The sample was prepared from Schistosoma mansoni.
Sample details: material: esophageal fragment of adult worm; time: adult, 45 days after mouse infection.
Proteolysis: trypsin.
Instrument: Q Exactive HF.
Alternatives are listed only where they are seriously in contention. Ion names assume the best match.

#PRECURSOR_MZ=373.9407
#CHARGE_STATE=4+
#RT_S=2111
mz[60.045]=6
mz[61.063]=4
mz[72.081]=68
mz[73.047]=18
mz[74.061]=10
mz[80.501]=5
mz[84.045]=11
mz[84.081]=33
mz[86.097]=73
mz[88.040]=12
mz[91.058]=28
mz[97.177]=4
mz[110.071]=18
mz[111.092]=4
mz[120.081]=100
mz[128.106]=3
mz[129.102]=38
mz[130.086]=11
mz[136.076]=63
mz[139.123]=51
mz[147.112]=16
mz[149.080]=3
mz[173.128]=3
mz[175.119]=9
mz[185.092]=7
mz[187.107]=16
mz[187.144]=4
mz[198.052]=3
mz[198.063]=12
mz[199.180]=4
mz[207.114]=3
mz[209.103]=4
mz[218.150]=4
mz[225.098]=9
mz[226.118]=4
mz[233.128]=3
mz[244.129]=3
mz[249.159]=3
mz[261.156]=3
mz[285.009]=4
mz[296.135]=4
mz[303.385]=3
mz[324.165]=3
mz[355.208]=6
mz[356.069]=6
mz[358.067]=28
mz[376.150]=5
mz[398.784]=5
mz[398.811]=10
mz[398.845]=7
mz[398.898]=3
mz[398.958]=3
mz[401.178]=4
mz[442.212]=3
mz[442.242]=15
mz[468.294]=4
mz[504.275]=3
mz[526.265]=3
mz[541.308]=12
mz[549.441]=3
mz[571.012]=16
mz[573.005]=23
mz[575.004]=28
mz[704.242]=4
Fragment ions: 147.11 = y1 +K, 74.06 = y1(2+), 218.15 = y2 +A, 355.21 = y3 +H, 442.24 = y4 +S, 541.31 = y5 +V, 526.27 = b9(2+), 129.10 = y1-18, 130.09 = y1-17, 296.14 = int. SHA, 324.17 = int. VSH, 376.15 = int. PYD, 60.05 = immonium S, 72.08 = immonium V, 84.08 = immonium K-17, 88.04 = immonium D, 110.07 = immonium H, 120.08 = immonium F, 136.08 = immonium Y
Candidate sequences:
1. FDKSPYDVVSHAK: 90%
Mods: none; Calculated mass: 1491.7358 Da; Matched intensity: 49%; Bonds covered: 5 of 12; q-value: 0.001; Protein: Venom allergen-like protein 12 (Q1WIQ4); Protein's organism: Schistosoma mansoni; Observed mass: 1491.734 Da; Stretches of unproven order: F1-V8